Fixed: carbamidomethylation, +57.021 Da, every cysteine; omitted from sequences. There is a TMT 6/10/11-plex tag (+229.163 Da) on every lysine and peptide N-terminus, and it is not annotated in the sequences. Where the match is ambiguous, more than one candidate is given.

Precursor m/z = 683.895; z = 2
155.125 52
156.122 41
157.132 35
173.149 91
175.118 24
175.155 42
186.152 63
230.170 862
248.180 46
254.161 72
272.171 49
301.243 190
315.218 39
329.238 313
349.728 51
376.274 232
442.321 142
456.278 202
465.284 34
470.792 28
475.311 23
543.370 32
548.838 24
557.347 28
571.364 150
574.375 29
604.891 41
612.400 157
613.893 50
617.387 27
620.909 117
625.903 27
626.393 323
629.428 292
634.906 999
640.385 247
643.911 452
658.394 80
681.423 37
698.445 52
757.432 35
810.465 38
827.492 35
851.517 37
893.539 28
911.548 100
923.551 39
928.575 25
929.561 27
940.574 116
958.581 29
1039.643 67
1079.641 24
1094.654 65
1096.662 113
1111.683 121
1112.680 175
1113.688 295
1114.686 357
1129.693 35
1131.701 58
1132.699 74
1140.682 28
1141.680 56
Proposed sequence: VLES(+79.97)PRK
Estimated confidence: 0.99
Formula: C52[13C]8H106N13[15N]2O18P | Bond coverage: 5 of 6 | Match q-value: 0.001 | Protein match: Triple functional domain protein (TRIO, O75962) | Residues: 2414-2420
Fragment annotation: 376.274 is y1; 629.428 is y3; 329.238 is b1; 442.321 is b2; 571.364 is b3; 612.400 is y3-NH3; 698.445 is y4-H3PO4; 349.728 is y4-H3PO4 2+; 827.492 is y5-H3PO4; 940.574 is y6-H3PO4; 470.792 is y6-H3PO4 2+; 640.385 is b4-H3PO4; 893.539 is b6-H3PO4; 301.243 is a1; 543.370 is a3; 634.906 is precursor-H3PO4 2+; 230.170 is cleaved tag

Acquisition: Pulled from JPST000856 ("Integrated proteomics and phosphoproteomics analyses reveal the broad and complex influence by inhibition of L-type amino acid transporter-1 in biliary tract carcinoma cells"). Taxon: Homo sapiens. Recorded for this sample: strain: HuCCT1; material: biliary tract cancer cells; extract: IMAC phosphopeptide enrichment. For digestion, trypsin was used. The instrument in this experiment was Q Exactive.